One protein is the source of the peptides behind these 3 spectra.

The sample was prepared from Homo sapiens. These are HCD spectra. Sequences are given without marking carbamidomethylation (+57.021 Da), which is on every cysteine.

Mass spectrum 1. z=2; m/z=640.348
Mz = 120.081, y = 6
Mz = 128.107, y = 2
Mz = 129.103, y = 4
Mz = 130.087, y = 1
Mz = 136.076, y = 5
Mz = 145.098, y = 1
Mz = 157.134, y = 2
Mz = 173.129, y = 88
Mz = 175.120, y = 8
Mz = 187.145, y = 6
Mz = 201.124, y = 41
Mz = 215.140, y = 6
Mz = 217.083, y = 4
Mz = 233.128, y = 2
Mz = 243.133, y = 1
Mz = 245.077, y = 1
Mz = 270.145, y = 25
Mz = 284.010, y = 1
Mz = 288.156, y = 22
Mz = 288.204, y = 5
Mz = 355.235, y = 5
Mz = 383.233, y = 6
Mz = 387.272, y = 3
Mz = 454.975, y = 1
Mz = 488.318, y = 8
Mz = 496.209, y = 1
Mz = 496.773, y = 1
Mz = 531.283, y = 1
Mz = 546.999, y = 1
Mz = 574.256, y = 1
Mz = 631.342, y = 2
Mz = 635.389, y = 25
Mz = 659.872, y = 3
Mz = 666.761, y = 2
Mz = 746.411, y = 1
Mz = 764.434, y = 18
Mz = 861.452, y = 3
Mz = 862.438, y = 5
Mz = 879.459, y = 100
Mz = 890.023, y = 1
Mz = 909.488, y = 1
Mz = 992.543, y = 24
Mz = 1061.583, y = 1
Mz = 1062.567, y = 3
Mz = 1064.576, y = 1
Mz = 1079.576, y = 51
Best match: SLSLN[+0.9840]EFTVIR
Confidence: confident
What each peak is:
Mz = 120.081, y = 6, id = immonium F
Mz = 128.107, y = 2, id = ?
Mz = 129.103, y = 4, id = ?
Mz = 130.087, y = 1, id = ?
Mz = 136.076, y = 5, id = ?
Mz = 145.098, y = 1, id = ?
Mz = 157.134, y = 2, id = ?
Mz = 173.129, y = 88, id = a_2
Mz = 175.120, y = 8, id = y_1
Mz = 187.145, y = 6, id = ?
Mz = 201.124, y = 41, id = b_2
Mz = 215.140, y = 6, id = ?
Mz = 217.083, y = 4, id = internal N[+0.9840]E-CO
Mz = 233.128, y = 2, id = ?
Mz = 243.133, y = 1, id = ?
Mz = 245.077, y = 1, id = internal N[+0.9840]E
Mz = 270.145, y = 25, id = b_3-H2O
Mz = 284.010, y = 1, id = ?
Mz = 288.156, y = 22, id = b_3
Mz = 288.204, y = 5, id = y_2
Mz = 355.235, y = 5, id = ?
Mz = 383.233, y = 6, id = b_4-H2O
Mz = 387.272, y = 3, id = y_3
Mz = 454.975, y = 1, id = ?
Mz = 488.318, y = 8, id = y_4
Mz = 496.209, y = 1, id = ?
Mz = 496.773, y = 1, id = y_8^2+
Mz = 531.283, y = 1, id = y_9-H2O^2+
Mz = 546.999, y = 1, id = ?
Mz = 574.256, y = 1, id = ?
Mz = 631.342, y = 2, id = precursor-H2O^2+
Mz = 635.389, y = 25, id = y_5
Mz = 659.872, y = 3, id = ?
Mz = 666.761, y = 2, id = ?
Mz = 746.411, y = 1, id = ?
Mz = 764.434, y = 18, id = y_6
Mz = 861.452, y = 3, id = y_7-H2O
Mz = 862.438, y = 5, id = y_7-NH3
Mz = 879.459, y = 100, id = y_7
Mz = 890.023, y = 1, id = ?
Mz = 909.488, y = 1, id = ?
Mz = 992.543, y = 24, id = y_8
Mz = 1061.583, y = 1, id = ?
Mz = 1062.567, y = 3, id = ?
Mz = 1064.576, y = 1, id = ?
Mz = 1079.576, y = 51, id = y_9

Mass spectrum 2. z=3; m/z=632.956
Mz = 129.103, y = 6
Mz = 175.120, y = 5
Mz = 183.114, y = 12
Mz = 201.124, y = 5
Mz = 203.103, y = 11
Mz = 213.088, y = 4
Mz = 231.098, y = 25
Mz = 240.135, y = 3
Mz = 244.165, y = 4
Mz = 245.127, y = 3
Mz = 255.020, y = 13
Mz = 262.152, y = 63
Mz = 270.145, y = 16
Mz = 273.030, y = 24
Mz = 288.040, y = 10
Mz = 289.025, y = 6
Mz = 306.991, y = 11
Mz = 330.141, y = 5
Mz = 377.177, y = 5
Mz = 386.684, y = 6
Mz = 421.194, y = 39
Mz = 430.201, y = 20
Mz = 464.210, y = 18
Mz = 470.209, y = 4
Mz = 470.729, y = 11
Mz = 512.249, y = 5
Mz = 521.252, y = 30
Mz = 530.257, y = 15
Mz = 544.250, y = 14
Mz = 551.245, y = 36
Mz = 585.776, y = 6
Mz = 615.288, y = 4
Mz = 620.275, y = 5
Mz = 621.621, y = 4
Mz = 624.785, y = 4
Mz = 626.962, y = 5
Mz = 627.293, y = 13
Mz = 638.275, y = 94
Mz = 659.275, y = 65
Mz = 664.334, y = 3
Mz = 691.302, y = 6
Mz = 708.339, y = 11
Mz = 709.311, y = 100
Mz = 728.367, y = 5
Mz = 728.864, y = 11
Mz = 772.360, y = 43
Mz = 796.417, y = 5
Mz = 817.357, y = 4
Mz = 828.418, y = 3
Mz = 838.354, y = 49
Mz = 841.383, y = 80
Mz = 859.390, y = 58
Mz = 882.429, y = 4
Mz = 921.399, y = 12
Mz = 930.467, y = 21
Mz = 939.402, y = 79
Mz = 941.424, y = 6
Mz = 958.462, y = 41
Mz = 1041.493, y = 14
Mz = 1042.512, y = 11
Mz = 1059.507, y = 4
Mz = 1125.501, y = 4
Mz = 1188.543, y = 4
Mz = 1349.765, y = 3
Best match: RDSNADLSVTEASSSDSR
Confidence: confident
What each peak is:
Mz = 129.103, y = 6, id = ?
Mz = 175.120, y = 5, id = y_1
Mz = 183.114, y = 12, id = internal LS-H2O
Mz = 201.124, y = 5, id = internal LS
Mz = 203.103, y = 11, id = internal TE-CO
Mz = 213.088, y = 4, id = internal TE-H2O
Mz = 231.098, y = 25, id = internal TE
Mz = 240.135, y = 3, id = ?
Mz = 244.165, y = 4, id = ?
Mz = 245.127, y = 3, id = y_2-NH3
Mz = 255.020, y = 13, id = ?
Mz = 262.152, y = 63, id = y_2
Mz = 270.145, y = 16, id = ?
Mz = 273.030, y = 24, id = ?
Mz = 288.040, y = 10, id = ?
Mz = 289.025, y = 6, id = ?
Mz = 306.991, y = 11, id = ?
Mz = 330.141, y = 5, id = b_6^2+
Mz = 377.177, y = 5, id = y_3
Mz = 386.684, y = 6, id = b_7^2+
Mz = 421.194, y = 39, id = b_8-H2O^2+
Mz = 430.201, y = 20, id = b_8^2+
Mz = 464.210, y = 18, id = y_4
Mz = 470.209, y = 4, id = y_9^2+
Mz = 470.729, y = 11, id = b_9-H2O^2+
Mz = 512.249, y = 5, id = ?
Mz = 521.252, y = 30, id = b_10-H2O^2+
Mz = 530.257, y = 15, id = b_10^2+
Mz = 544.250, y = 14, id = b_5
Mz = 551.245, y = 36, id = y_5
Mz = 585.776, y = 6, id = b_11-H2O^2+
Mz = 615.288, y = 4, id = ?
Mz = 620.275, y = 5, id = ?
Mz = 621.621, y = 4, id = ?
Mz = 624.785, y = 4, id = ?
Mz = 626.962, y = 5, id = ?
Mz = 627.293, y = 13, id = ?
Mz = 638.275, y = 94, id = y_6
Mz = 659.275, y = 65, id = b_6
Mz = 664.334, y = 3, id = ?
Mz = 691.302, y = 6, id = y_7-H2O
Mz = 708.339, y = 11, id = ?
Mz = 709.311, y = 100, id = y_7
Mz = 728.367, y = 5, id = ?
Mz = 728.864, y = 11, id = ?
Mz = 772.360, y = 43, id = b_7
Mz = 796.417, y = 5, id = ?
Mz = 817.357, y = 4, id = ?
Mz = 828.418, y = 3, id = ?
Mz = 838.354, y = 49, id = y_8
Mz = 841.383, y = 80, id = b_8-H2O
Mz = 859.390, y = 58, id = b_8
Mz = 882.429, y = 4, id = ?
Mz = 921.399, y = 12, id = y_9-H2O
Mz = 930.467, y = 21, id = a_9
Mz = 939.402, y = 79, id = y_9
Mz = 941.424, y = 6, id = b_9-NH3
Mz = 958.462, y = 41, id = b_9
Mz = 1041.493, y = 14, id = b_10-H2O
Mz = 1042.512, y = 11, id = ?
Mz = 1059.507, y = 4, id = b_10
Mz = 1125.501, y = 4, id = y_11
Mz = 1188.543, y = 4, id = b_11
Mz = 1349.765, y = 3, id = ?

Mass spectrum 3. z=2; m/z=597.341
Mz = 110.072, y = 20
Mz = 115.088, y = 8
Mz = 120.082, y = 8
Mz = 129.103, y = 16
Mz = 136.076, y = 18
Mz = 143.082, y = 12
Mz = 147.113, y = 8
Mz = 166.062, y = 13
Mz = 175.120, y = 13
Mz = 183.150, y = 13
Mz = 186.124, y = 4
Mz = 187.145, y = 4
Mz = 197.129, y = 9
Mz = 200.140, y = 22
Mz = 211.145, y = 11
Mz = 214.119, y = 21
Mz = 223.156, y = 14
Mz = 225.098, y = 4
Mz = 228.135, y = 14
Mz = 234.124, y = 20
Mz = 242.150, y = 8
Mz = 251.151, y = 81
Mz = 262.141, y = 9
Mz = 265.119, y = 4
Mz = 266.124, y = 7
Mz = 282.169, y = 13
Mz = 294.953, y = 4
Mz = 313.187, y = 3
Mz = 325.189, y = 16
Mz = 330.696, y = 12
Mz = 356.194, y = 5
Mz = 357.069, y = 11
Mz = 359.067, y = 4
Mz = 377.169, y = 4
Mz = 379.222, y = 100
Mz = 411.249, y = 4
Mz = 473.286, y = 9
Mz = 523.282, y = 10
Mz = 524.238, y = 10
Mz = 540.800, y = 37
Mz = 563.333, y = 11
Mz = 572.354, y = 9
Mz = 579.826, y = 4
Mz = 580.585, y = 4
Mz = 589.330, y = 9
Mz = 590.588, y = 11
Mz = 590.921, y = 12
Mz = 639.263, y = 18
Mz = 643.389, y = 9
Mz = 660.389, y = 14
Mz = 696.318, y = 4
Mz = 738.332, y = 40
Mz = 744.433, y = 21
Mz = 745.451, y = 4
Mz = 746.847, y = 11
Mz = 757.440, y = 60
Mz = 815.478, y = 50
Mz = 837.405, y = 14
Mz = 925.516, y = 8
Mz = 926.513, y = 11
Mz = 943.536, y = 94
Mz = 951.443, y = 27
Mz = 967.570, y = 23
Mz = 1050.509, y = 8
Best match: LHQATAVANLR
Confidence: confident
What each peak is:
Mz = 110.072, y = 20, id = immonium H
Mz = 115.088, y = 8, id = ?
Mz = 120.082, y = 8, id = ?
Mz = 129.103, y = 16, id = ?
Mz = 136.076, y = 18, id = ?
Mz = 143.082, y = 12, id = ?
Mz = 147.113, y = 8, id = ?
Mz = 166.062, y = 13, id = ?
Mz = 175.120, y = 13, id = y_1
Mz = 183.150, y = 13, id = ?
Mz = 186.124, y = 4, id = ?
Mz = 187.145, y = 4, id = ?
Mz = 197.129, y = 9, id = ?
Mz = 200.140, y = 22, id = ?
Mz = 211.145, y = 11, id = ?
Mz = 214.119, y = 21, id = ?
Mz = 223.156, y = 14, id = a_2
Mz = 225.098, y = 4, id = ?
Mz = 228.135, y = 14, id = ?
Mz = 234.124, y = 20, id = ?
Mz = 242.150, y = 8, id = internal AVA
Mz = 251.151, y = 81, id = b_2
Mz = 262.141, y = 9, id = ?
Mz = 265.119, y = 4, id = ?
Mz = 266.124, y = 7, id = ?
Mz = 282.169, y = 13, id = ?
Mz = 294.953, y = 4, id = ?
Mz = 313.187, y = 3, id = ?
Mz = 325.189, y = 16, id = ?
Mz = 330.696, y = 12, id = ?
Mz = 356.194, y = 5, id = internal AVAN
Mz = 357.069, y = 11, id = ?
Mz = 359.067, y = 4, id = ?
Mz = 377.169, y = 4, id = ?
Mz = 379.222, y = 100, id = ?
Mz = 411.249, y = 4, id = ?
Mz = 473.286, y = 9, id = y_4
Mz = 523.282, y = 10, id = ?
Mz = 524.238, y = 10, id = ?
Mz = 540.800, y = 37, id = y_10^2+
Mz = 563.333, y = 11, id = ?
Mz = 572.354, y = 9, id = y_5
Mz = 579.826, y = 4, id = ?
Mz = 580.585, y = 4, id = ?
Mz = 589.330, y = 9, id = ?
Mz = 590.588, y = 11, id = ?
Mz = 590.921, y = 12, id = ?
Mz = 639.263, y = 18, id = ?
Mz = 643.389, y = 9, id = y_6
Mz = 660.389, y = 14, id = ?
Mz = 696.318, y = 4, id = ?
Mz = 738.332, y = 40, id = ?
Mz = 744.433, y = 21, id = y_7
Mz = 745.451, y = 4, id = ?
Mz = 746.847, y = 11, id = ?
Mz = 757.440, y = 60, id = ?
Mz = 815.478, y = 50, id = y_8
Mz = 837.405, y = 14, id = ?
Mz = 925.516, y = 8, id = y_9-H2O
Mz = 926.513, y = 11, id = y_9-NH3
Mz = 943.536, y = 94, id = y_9
Mz = 951.443, y = 27, id = ?
Mz = 967.570, y = 23, id = ?
Mz = 1050.509, y = 8, id = ?

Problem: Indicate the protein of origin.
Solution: Zinc finger and BTB domain-containing protein 46 (ZBTB46, Q86UZ6).

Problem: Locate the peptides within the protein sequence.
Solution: RDSNADLSVTEASSSDSR (310-327), LHQATAVANLR (361-371), SLSLNEFTVIR (405-415).

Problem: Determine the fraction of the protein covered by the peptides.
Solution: covered=40; length=589 residues; coverage=7%